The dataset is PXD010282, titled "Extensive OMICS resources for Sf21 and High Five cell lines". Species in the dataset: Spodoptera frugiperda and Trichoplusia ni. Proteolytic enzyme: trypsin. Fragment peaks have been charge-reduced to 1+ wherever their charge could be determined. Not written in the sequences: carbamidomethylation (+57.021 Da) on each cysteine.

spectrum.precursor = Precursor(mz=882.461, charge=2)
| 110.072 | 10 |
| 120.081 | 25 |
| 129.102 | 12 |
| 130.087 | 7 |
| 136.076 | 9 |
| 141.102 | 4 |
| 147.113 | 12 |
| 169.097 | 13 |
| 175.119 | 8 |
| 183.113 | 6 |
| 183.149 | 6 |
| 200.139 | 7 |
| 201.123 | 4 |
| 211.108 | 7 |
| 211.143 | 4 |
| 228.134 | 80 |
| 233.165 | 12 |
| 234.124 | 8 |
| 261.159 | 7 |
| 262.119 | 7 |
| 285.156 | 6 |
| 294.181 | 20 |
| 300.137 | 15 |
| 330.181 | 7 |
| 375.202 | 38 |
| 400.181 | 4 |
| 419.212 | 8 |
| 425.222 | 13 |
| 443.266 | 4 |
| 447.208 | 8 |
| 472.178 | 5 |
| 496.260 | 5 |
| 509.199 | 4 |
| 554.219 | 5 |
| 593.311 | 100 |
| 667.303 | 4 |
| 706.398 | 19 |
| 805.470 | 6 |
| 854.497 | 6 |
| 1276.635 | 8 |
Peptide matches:
1) INFIGNDNAVIPAMFK, very strong, 99%
PTMs: none | Calculated monoisotopic mass: 1762.9076 Da | Bond coverage: 10 of 15 | Neutral mass: 1762.907 Da | Residues whose order the peaks leave open: I1-N2, G5-A9
Matched peaks:
| 110.072 | 10 | (?)
| 120.081 | 25 | (Imm-F)
| 129.102 | 12 | (y1-H2O)
| 130.087 | 7 | (y1-NH3)
| 136.076 | 9 | (?)
| 141.102 | 4 | (PA-CO internal)
| 147.113 | 12 | (y1)
| 169.097 | 13 | (PA internal)
| 175.119 | 8 | (?)
| 183.113 | 6 | (?)
| 183.149 | 6 | (IP-CO internal)
| 200.139 | 7 | (a2)
| 201.123 | 4 | (?)
| 211.108 | 7 | (b2-NH3)
| 211.143 | 4 | (IP internal)
| 228.134 | 80 | (b2)
| 233.165 | 12 | (FI-CO internal)
| 234.124 | 8 | (NF-CO internal)
| 261.159 | 7 | (FI internal)
| 262.119 | 7 | (NF internal)
| 285.156 | 6 | (IGN internal)
| 294.181 | 20 | (y2)
| 300.137 | 15 | (PAM internal)
| 330.181 | 7 | (?)
| 375.202 | 38 | (b3)
| 400.181 | 4 | (IGND internal)
| 419.212 | 8 | (?)
| 425.222 | 13 | (y3)
| 443.266 | 4 | (?)
| 447.208 | 8 | (PAMF internal)
| 472.178 | 5 | (?)
| 496.260 | 5 | (y4)
| 509.199 | 4 | (?)
| 554.219 | 5 | (?)
| 593.311 | 100 | (y5)
| 667.303 | 4 | (?)
| 706.398 | 19 | (y6)
| 805.470 | 6 | (y7)
| 854.497 | 6 | (?)
| 1276.635 | 8 | (y12)